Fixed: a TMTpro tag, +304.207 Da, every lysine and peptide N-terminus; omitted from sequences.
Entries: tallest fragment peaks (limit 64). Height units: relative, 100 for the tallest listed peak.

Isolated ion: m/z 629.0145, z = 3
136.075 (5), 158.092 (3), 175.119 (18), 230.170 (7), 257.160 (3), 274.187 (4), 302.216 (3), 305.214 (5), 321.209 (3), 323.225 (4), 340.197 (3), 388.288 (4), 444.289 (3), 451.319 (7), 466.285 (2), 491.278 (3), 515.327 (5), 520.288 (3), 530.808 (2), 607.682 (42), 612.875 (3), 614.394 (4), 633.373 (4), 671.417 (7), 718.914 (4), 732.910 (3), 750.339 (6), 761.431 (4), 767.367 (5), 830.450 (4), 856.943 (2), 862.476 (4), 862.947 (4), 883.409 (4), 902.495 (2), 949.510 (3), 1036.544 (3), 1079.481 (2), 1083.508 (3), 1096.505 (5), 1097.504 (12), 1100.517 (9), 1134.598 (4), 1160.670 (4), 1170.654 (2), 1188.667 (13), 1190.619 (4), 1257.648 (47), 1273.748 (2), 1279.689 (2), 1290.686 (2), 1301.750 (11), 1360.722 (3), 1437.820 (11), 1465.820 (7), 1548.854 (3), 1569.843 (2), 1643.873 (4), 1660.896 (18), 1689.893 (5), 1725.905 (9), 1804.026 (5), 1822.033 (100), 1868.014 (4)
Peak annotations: 175.119 = y1 +R; 274.187 = y2 +V; 530.808 = b8++; 1188.667 = b9 +Q; 1301.750 = b10 +L; 732.910 = b11++ +Y; 158.092 = y1-NH3; 257.160 = y2-NH3; 520.288 = y4-CH4SO; 633.373 = y5-CH4SO; 761.431 = y6-CH4SO; 862.476 = y7-CH4SO; 949.510 = y8-CH4SO; 1036.544 = y9-CH4SO; 1083.508 = y9-NH3; 1190.619 = y11-CH4SO; 1360.722 = y13-CH4SO; 515.327 = b2-NH3; 614.394 = b3-NH3; 671.417 = b4-NH3; 1170.654 = b9-H2O; 1160.670 = a9; 1273.748 = a10; 607.682 = prec-CH4SO+++; 136.075 = imm Y; 305.214 = tag ion
Suggested sequence: RAVGPSSTQLYM[Oxidation]VR - fairly confident
Theoretical neutral mass: 1884.0212 Da; Mass error: +0.2 ppm; Intensity explained: 33%; Order not shown by the fragments: R1-T8

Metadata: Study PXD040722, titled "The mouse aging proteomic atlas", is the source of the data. The analysed material came from Mus musculus. Sample conditions: strain: C57BL/6J; genotype: wild type; mixed in run: ages 6, 15, 24 and 30 months. For digestion, trypsin was used. Tandem mass spectra were obtained on Orbitrap Fusion Lumos.